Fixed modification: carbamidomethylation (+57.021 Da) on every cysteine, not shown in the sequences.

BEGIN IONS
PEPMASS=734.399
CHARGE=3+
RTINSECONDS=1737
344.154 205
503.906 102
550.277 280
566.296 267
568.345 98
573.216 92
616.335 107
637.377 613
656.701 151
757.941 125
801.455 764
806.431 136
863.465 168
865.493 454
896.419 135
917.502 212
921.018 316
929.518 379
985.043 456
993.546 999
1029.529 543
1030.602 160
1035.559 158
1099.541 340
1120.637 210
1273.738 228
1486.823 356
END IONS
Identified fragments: 568.345 y5, 1273.738 y11, 637.377 y11++, 757.941 y13++ +QI, 801.455 y14++ +S, 865.493 y15++ +Q, 929.518 y16++ +Q, 993.546 y17++ +Q, 344.154 b3 +SQQ, 985.043 y17-NH3++
Plausible peptides:
#1 SQQQQSQIPRPIQNPNIPK [0.90]
Modifications: none
Chemical formula: C94H157N31O30
Matched intensity: 54%
Cleavages seen: 7 of 18
Residues the ladder does not order: S1-Q2, Q7-I8, P9-N14, P15-K19

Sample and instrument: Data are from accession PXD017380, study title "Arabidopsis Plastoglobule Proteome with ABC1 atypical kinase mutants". Taxonomy: Arabidopsis thaliana. Conditions of this sample: strain: Col-0; time: 2.5 weeks growth; medium: soil, 16 hour photoperiod. Cleaved with trypsin. Spectra from Q Exactive.